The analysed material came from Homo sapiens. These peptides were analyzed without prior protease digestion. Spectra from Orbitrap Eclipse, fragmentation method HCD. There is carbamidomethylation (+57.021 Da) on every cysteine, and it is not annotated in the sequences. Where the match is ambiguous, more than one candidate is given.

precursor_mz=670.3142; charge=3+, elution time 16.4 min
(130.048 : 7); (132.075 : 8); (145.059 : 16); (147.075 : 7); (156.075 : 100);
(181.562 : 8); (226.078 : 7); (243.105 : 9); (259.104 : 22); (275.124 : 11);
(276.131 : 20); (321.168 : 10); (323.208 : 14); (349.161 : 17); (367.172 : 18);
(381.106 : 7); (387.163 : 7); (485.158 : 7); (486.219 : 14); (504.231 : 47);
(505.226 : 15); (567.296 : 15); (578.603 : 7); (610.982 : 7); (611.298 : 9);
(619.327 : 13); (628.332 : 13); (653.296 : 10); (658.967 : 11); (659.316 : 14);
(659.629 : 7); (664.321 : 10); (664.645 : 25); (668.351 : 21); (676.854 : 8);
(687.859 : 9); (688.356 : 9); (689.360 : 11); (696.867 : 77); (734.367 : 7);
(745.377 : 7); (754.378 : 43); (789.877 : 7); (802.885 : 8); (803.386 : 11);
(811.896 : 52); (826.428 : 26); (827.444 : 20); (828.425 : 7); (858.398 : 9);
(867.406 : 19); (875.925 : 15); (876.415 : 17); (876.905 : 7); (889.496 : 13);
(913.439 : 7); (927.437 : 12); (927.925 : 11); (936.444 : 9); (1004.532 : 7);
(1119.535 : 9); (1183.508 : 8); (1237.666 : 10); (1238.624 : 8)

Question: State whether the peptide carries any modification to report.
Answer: Modifications to report: none.

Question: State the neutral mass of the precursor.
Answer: 2007.921 Da, calculated as (m/z − 1.00728) × 3.

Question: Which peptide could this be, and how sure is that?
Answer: SGNQDDGPQQRPPKPGGHH
Match confidence: 99%
Competing matches: n/a

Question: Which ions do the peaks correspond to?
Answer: {"145.059": "b2", "156.075": "y1", "259.104": "b3", "275.124": "y2-H2O", "323.208": "internal PPK", "349.161": "internal PGGH", "387.163": "b4", "485.158": "b5-NH3", "504.231": "y5", "664.321": "prec-H2O³⁺", "664.645": "prec-NH3³⁺", "668.351": "y12²⁺", "688.356": "y13-NH3²⁺", "696.867": "y13²⁺", "745.377": "y14-H2O²⁺", "754.378": "y14²⁺", "802.885": "y15-H2O²⁺", "803.386": "y15-NH3²⁺", "811.896": "y15²⁺", "826.428": "y8", "867.406": "y16-NH3²⁺", "875.925": "y16²⁺", "927.437": "b18²⁺", "1183.508": "b11"}

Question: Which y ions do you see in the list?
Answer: y1, y5, y8, y12, y13, y14, y15 and y16.

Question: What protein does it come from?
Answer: Proline-rich protein 4 (PRR4, Q16378), residues 62 to 80.

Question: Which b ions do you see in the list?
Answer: b2, b3, b4, b11 and b18.

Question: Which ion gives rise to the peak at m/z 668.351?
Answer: The annotation at m/z 668.351 is y12²⁺, which stands for the last 12 residues (PQQRPPKPGGHH), charge 2+.